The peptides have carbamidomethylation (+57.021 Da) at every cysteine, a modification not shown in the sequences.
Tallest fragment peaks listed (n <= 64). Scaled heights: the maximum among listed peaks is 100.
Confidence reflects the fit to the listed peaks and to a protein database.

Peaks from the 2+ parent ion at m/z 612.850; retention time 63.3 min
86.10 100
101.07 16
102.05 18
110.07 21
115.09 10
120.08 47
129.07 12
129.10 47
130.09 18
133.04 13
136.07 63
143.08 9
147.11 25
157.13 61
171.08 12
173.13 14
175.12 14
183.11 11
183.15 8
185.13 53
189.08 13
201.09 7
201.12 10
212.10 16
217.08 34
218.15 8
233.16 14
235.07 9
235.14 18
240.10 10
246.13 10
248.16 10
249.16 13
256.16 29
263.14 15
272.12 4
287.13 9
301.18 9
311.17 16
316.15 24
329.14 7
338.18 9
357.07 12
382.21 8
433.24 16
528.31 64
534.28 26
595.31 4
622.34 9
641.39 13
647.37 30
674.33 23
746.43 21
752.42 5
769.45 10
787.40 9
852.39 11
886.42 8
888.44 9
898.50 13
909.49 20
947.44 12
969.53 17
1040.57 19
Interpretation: ALAAEQLPNVAK
How sure: near certain, 99%
PTMs: none
Monoisotopic mass: 1223.6874 Da
Bonds covered: 8 of 11
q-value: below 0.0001
Neutral mass: 1223.685 Da
Order not shown by the fragments: A1-L2, P8-V10
Annotated peaks:
86.10  imm L/I
101.07  imm Q
102.05  imm E
129.10  y1-H2O
130.09  y1-NH3
147.11  y1
157.13  a2
185.13  b2
201.12  y2-NH3
218.15  y2
256.16  b3
272.12  internal-AAE
311.17  internal-PNV
329.14  internal-AEQ
382.21  internal-PNVA
528.31  y5
641.39  y6
769.45  y7
898.50  y8
969.53  y9
1040.57  y10
Another precursor seems to contribute: LYCIGGCVGPK/2 at m/z 612.30, with y3 301.18, y7 674.33, y8 787.40, y9 947.44

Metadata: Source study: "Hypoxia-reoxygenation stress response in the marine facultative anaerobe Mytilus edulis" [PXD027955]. Organism of origin: Mytilus edulis. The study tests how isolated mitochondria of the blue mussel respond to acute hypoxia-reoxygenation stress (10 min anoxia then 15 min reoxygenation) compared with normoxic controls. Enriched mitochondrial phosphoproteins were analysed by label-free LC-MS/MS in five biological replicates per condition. Sample details: material: digestive gland mitochondria; extract: phosphoprotein enrichment; treatment: normoxic control. The protease here was trypsin. Acquisition instrument: Q Exactive.